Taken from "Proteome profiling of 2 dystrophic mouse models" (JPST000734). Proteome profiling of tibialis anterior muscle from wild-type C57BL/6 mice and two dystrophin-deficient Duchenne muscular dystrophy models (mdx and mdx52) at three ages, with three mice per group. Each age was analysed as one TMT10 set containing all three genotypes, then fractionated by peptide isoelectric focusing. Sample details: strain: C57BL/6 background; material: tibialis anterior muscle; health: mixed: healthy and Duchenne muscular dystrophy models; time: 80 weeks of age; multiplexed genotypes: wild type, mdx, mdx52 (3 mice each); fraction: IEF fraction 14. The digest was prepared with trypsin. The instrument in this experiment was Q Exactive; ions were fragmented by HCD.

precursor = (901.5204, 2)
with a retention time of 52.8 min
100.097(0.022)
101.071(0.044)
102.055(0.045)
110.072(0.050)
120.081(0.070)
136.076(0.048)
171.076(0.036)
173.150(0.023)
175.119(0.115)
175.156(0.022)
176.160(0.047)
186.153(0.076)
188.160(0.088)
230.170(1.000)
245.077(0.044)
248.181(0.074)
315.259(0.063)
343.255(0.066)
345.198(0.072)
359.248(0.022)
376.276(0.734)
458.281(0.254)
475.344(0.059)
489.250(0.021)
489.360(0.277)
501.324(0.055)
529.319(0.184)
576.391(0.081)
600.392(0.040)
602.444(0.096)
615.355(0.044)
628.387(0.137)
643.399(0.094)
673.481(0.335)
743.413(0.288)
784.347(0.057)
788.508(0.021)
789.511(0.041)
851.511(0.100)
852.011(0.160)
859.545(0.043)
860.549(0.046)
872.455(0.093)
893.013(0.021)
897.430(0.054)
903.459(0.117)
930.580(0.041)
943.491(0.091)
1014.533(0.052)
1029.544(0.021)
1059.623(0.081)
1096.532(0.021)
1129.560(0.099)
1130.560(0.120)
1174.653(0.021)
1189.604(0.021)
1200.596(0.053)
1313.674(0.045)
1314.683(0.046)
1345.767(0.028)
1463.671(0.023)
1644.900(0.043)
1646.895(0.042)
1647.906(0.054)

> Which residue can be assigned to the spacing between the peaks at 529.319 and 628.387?
The distance between the peaks is 99.068, which fits the residue mass of valine (V), 99.068.

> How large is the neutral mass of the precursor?
A neutral mass of 1801.026 Da follows from (m/z − 1.00728) × 2.

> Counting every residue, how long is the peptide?
A total of 12 residues.

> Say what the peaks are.
imm. E 102.06 | tag ion 230.17 | int DE 245.08 | y1-NH3 359.25 | y1 376.28 | b1 458.28 | y2 489.36 | a2 501.32 | b2 529.32 | a3 600.39 | y3 602.44 | b3 628.39 | y4 673.48 | b4 743.41 | y5 788.51 | y6 859.55 | y6+i 860.55 | b5 872.46 | p-NH3^2 893.01 | y7 930.58 | b6 943.49 | b7 1014.53 | y8 1059.62 | b8 1129.56 | b8+i 1130.56 | y9 1174.65 | b9 1200.60 | b10 1313.67 | b10+i 1314.68

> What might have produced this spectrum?
1) [+229.1629]-K[+100.0160]AVDEAADALLK[+229.1629], probability 90%

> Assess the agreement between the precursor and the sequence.
Theory gives m/z 901.5192; the error is then +1.3 ppm.

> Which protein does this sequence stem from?
MICOS complex subunit Mic60 (Immt, Q8CAQ8), residues 285 to 296.

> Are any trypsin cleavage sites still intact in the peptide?
Missed cleavages: none.

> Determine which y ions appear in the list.
y1, y2, y3, y4, y5, y6, y7, y8 and y9.